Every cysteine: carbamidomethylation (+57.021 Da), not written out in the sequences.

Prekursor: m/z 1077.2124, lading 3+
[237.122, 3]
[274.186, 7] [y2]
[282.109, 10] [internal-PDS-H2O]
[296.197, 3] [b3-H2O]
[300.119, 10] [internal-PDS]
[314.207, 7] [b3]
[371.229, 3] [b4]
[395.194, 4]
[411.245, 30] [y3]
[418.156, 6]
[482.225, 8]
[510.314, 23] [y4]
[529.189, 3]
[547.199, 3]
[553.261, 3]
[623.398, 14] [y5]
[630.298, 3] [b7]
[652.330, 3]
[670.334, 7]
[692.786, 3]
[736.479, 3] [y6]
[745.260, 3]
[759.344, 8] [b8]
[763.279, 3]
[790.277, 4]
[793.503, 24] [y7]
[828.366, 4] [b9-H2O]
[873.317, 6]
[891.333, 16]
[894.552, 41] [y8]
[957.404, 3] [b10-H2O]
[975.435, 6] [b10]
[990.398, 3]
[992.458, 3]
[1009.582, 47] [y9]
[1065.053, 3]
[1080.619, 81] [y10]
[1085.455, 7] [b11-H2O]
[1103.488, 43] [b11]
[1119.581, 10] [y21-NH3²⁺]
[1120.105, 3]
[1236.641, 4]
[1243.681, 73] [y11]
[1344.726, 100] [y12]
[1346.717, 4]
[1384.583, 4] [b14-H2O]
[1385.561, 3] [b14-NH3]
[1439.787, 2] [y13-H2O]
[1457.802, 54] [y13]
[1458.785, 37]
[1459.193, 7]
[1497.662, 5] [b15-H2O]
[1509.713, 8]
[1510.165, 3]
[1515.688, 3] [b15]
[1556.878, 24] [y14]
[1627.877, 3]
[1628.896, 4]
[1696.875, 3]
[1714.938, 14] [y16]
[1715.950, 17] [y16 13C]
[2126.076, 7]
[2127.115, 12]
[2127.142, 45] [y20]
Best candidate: IVTGGSDESEQPDSISAVLTYADTGLLVHVR
Match confidence: 0.99
Modified residues: none
Molecular formula: C139H225N37O51
Precursor mass error: +0.1 ppm
Explained intensity: 81%
Bonds covered: 20 of 30
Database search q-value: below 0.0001
From protein: Oxidoreductase (SMACR_07984, A0A8S8ZMN3)
Protein positions: 214-244
Organism: Sordaria macrospora
Neutral mass: 3228.615 Da

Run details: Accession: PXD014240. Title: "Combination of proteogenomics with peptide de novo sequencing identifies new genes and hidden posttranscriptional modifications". Material from Sordaria macrospora was analysed. Conditions of this sample: strain: R19027 (wild type); genotype: wild type; genome: PRJNA391581; material: mycelium; time: 7 days; medium: BMM liquid medium; method: trypsin digestion, pH 8. Digestion of the proteins employed trypsin.